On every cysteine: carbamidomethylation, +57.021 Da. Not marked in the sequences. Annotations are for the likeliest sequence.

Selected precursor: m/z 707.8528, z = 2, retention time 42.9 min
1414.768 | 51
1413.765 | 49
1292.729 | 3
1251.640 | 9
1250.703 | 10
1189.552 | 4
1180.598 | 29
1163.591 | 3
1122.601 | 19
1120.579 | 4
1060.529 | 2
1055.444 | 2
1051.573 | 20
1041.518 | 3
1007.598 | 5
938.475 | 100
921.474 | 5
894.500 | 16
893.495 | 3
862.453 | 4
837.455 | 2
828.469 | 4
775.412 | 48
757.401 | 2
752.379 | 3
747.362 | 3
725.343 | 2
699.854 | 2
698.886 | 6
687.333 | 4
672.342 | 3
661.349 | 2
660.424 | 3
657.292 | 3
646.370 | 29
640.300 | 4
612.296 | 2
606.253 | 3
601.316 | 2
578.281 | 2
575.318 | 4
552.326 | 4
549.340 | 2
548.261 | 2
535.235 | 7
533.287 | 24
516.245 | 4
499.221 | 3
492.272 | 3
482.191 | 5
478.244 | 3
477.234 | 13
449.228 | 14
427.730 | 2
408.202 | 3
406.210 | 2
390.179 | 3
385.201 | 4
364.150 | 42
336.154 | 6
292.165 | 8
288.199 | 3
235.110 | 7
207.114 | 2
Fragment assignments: 288.199 [y2], 533.287 [y4], 646.370 [y5], 775.412 [y6], 938.475 [y7], 1180.598 [y9], 1251.640 [y10], 235.110 [b2], 364.150 [b3], 477.234 [b4], 640.300 [b5], 757.401 [y6-H2O], 207.114 [a2], 336.154 [a3]
Top hit: YAEIYEINMLR, probability 0.99
Mods: none | Chemical formula: C64H99N15O19S | Monoisotopic mass: 1413.6962 Da | Protein match: NADH-quinone oxidoreductase subunit I (nuoI, A0A1M5H5T6) | Residues: 113-123

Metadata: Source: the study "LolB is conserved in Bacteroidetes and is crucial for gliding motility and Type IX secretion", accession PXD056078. The analysed material came from Flavobacterium johnsoniae. Proteins were subjected to digestion with trypsin. Analysis was carried out on timsTOF Pro.